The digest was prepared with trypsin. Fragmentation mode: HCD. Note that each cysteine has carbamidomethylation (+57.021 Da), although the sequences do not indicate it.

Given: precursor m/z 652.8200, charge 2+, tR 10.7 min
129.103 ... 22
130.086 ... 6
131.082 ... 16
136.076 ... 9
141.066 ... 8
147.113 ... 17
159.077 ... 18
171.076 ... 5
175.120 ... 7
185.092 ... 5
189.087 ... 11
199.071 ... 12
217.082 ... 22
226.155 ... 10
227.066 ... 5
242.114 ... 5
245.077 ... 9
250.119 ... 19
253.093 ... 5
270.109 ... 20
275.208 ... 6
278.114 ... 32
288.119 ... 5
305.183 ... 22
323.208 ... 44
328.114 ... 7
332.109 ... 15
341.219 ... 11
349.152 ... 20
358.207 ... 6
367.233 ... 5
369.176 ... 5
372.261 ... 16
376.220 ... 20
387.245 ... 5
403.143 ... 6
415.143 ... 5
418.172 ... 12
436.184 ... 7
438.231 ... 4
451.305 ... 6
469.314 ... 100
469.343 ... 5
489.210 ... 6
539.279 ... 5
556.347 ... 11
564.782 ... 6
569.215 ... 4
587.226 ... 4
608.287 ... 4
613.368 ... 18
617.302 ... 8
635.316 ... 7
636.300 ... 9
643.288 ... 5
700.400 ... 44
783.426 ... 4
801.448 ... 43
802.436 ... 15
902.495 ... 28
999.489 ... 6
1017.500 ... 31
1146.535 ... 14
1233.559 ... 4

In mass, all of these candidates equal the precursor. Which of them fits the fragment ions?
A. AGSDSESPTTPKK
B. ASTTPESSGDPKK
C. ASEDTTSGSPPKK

C
The b and y ion matches total 4 for A, 5 for B and 13 for C.

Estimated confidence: 0.99
Annotation: 129.103 is y(1)-H2O, 130.086 is y(1)-NH3, 131.082 is a(2), 141.066 is b(2)-H2O, 147.113 is y(1), 159.077 is b(2), 171.076 is internal-TS-H2O, 185.092 is internal-SP, 189.087 is internal-TS, 199.071 is internal-SE-H2O, 217.082 is internal-SE, 226.155 is internal-PK, 227.066 is internal-ED-H2O, 242.114 is internal-GSP, 245.077 is internal-ED, 270.109 is b(3)-H2O, 275.208 is y(2), 288.119 is b(3), 323.208 is internal-PPK, 332.109 is internal-SED, 372.261 is y(3), 403.143 is b(4), 451.305 is y(4)-H2O, 469.314 is y(4), 556.347 is y(5), 564.782 is y(11)-H2O^2+, 587.226 is b(6)-H2O, 613.368 is y(6), 617.302 is y(12)^2+, 700.400 is y(7), 801.448 is y(8), 902.495 is y(9)